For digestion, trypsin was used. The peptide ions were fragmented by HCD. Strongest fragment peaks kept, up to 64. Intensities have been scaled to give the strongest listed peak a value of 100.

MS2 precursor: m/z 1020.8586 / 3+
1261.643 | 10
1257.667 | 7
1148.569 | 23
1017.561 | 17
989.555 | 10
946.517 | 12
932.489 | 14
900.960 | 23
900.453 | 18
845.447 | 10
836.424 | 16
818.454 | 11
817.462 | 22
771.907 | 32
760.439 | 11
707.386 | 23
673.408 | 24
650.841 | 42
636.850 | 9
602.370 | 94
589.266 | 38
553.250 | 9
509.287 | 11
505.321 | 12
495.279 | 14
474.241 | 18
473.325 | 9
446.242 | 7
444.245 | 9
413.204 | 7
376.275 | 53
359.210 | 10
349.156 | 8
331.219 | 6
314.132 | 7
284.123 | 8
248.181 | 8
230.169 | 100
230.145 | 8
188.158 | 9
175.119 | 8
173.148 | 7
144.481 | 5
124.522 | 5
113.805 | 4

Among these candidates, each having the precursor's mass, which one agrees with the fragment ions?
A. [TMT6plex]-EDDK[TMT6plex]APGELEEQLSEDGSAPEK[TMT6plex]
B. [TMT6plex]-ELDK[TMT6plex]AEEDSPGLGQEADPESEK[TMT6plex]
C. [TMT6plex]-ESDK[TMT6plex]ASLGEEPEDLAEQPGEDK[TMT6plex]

The answer is A, [TMT6plex]-EDDK[TMT6plex]APGELEEQLSEDGSAPEK[TMT6plex].

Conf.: 0.99
Identified fragments:
cleaved tag 230.169
int PGE 284.123
a1 331.219
b1 359.210
y1 376.275
a2 446.242
b2 474.241
y2 505.321
b5^2 509.287
b3 589.266
y3 602.370
b8^2 650.841
y4 673.408
b9^2 707.386
y5 760.439
b10^2 771.907
y6 817.462
b11^2 836.424
b12^2 900.453
b12^2 13C 900.960
y7 932.489
b4 946.517
b5 1017.561
y9 1148.569
y10 1261.643